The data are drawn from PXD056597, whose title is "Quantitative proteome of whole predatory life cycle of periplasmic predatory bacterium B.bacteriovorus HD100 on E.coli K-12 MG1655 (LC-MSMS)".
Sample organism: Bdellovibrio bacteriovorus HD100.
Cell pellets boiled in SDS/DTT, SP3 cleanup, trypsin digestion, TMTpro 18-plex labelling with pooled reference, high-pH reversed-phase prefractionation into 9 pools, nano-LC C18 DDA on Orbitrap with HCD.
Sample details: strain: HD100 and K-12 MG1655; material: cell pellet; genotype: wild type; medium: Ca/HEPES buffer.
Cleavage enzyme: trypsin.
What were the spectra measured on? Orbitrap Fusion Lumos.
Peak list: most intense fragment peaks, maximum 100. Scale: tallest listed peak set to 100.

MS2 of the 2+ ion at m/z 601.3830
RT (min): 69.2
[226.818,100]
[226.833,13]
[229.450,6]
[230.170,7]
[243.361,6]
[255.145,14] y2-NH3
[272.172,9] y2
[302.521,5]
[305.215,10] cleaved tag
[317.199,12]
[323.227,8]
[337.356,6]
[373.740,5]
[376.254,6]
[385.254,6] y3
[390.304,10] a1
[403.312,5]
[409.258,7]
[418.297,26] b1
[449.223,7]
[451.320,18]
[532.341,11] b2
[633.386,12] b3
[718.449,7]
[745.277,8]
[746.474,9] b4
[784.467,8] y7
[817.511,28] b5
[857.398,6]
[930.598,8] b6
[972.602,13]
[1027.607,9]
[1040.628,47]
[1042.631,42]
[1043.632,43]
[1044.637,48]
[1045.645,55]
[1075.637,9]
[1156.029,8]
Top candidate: [TMTpro]-LNTLALPR
Certainty: 99%
Chemical formula: C48[13C]7H97N13[15N]2O14 | Theoretical neutral mass: 1200.7515 Da | Share of listed intensity explained: 23% | Residues whose order the peaks leave open: P7-R8